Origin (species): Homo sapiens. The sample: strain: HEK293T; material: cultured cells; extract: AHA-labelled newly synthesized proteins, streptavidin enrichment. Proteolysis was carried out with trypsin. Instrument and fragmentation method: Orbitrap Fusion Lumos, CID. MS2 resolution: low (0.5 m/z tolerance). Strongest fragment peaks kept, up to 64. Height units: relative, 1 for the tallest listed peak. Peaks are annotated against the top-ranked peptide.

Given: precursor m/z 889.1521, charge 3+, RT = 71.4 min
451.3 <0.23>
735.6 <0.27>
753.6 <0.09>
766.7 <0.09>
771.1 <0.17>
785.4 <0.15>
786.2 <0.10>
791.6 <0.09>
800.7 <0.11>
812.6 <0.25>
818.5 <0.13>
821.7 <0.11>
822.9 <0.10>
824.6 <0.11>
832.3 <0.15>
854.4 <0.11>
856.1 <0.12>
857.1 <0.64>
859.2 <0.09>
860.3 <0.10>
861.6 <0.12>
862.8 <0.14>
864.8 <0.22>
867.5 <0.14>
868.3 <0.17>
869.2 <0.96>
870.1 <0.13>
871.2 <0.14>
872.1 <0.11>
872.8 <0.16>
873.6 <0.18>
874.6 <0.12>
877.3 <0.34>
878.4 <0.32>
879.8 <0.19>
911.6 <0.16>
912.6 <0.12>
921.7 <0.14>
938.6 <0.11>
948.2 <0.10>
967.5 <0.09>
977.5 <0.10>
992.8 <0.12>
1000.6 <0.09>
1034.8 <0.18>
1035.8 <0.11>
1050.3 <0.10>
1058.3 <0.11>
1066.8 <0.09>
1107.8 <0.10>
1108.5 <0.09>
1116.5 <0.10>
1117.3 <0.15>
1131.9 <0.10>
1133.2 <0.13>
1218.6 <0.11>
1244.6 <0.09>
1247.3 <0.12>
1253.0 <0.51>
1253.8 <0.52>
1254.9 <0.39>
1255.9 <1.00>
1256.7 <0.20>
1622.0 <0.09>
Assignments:
y1 +K[TMTpro]	451.3
y5	938.6
y10++	785.4
b6	967.5
b12++	864.8
b15++ +PNE	1034.8
Leading candidate: [TMTpro]-ETYGLVETFNLRPNEFK[TMTpro] [90%]
PTMs: a TMTpro tag on the N-terminus and a TMTpro tag on K17
Formula: C110[13C]14H191N25[15N]4O35
Theoretical neutral mass: 2664.4408 Da
Error: -2.4 ppm
Explained intensity: 8%
From protein: ATP synthase mitochondrial F1 complex assembly factor 1 (ATPAF1, Q5TC12)
Organism: Homo sapiens
Neutral mass: 2664.434 Da
Residues whose order the peaks leave open: E1-V6, T8-R12, P13-E15